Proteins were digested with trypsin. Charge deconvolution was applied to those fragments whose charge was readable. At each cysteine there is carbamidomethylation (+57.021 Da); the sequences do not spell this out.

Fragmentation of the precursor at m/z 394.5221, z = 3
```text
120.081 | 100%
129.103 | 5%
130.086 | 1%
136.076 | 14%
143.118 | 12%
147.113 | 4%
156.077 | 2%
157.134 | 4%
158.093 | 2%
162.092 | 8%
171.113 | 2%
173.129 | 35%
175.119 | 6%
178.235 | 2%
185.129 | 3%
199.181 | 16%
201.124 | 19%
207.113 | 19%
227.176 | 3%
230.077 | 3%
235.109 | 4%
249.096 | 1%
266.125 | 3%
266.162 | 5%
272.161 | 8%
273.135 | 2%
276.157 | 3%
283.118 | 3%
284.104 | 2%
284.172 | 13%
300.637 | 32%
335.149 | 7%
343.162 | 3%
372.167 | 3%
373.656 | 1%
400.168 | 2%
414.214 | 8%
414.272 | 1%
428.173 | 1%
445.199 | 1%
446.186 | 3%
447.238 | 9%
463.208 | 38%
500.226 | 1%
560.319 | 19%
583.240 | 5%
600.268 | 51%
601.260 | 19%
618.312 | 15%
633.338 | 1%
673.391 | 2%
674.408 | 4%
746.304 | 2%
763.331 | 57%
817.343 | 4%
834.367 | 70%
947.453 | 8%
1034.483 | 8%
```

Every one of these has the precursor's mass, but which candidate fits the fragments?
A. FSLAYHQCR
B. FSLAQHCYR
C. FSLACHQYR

Option A, FSLAYHQCR.

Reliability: 99%
Annotated peaks:
* 120.081 = immonium F
* 136.076 = immonium Y
* 157.134 = internal LA-CO
* 158.093 = y1-NH3
* 173.129 = internal SL-CO
* 175.119 = y1
* 185.129 = internal LA
* 201.124 = internal SL
* 207.113 = a2
* 235.109 = b2
* 266.125 = internal HQ
* 272.161 = internal SLA
* 300.637 = y4++
* 335.149 = y2
* 372.167 = internal AYH
* 373.656 = y5-NH3++
* 445.199 = y3-H2O
* 446.186 = y3-NH3
* 463.208 = y3
* 500.226 = internal AYHQ
* 583.240 = y4-NH3
* 600.268 = y4
* 746.304 = y5-NH3
* 763.331 = y5
* 817.343 = y6-NH3
* 834.367 = y6
* 947.453 = y7
* 1034.483 = y8